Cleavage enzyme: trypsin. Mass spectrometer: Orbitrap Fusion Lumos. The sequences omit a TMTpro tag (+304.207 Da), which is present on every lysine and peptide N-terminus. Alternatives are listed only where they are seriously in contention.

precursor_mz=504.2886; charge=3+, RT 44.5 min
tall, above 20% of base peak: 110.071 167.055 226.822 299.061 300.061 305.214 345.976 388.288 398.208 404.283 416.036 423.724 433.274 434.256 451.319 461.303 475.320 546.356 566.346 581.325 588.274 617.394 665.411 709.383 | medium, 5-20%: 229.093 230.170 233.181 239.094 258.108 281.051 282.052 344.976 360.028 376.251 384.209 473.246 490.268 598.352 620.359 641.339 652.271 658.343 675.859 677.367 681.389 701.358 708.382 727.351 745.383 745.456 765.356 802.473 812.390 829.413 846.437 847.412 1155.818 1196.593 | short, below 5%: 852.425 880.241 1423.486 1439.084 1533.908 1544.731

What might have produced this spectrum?
EFQHVDK, 99%

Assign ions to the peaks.
451.319 = y1, 566.346 = y2, 665.411 = y3, 802.473 = y4, 434.256 = b1, 581.325 = b2, 709.383 = b3, 846.437 = b4, 423.724 = b4(2+), 829.413 = b4-NH3, 681.389 = a3, 110.071 = imm H, 305.214 = whole tag

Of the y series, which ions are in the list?
y1, y2, y3 and y4.

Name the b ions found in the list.
b1, b2, b3 and b4.